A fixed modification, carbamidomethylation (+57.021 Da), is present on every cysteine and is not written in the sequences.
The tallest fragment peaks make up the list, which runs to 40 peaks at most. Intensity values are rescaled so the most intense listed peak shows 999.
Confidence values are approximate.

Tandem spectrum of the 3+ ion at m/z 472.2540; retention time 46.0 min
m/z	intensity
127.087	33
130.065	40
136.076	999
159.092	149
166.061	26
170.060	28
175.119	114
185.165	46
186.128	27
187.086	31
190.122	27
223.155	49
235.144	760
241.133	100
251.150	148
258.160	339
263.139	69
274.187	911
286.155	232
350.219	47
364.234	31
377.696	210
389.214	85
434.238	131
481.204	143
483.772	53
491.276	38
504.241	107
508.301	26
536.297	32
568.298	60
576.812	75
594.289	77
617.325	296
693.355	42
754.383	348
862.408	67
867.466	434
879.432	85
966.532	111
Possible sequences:
#1 YVWVLHLDDVR	0.99
PTMs: none
Chemical formula: C67H99N17O17
Calculated monoisotopic mass: 1413.7405 Da
Explained intensity: 90%
Cleavages seen: 9 of 10
Taxon: Saccharomyces cerevisiae
Neutral mass: 1413.740 Da
Identified fragments: 136.076 immonium Y; 274.187 y2; 235.144 a2; 867.466 y7; 754.383 y6; 258.160 int. VW-CO; 617.325 y5; 286.155 int. VW; 377.696 y6++; 159.092 immonium W; 251.150 int. LH; 481.204 int. HLDD; 434.238 y7++; 175.119 y1; 966.532 y8; 504.241 y4; 389.214 y3; 576.812 y9++; 263.139 b2; 568.298 y9-NH3++; 483.772 y8++; 223.155 int. LH-CO; 350.219 int. VLH; 536.297 int. WVLH; 364.234 int. LHL

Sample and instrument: The sample was sourced from Saccharomyces cerevisiae. The sample: method: Orbitrap Fusion Lumos, C-terminal FLAG tag dataset. Digestion protease: trypsin.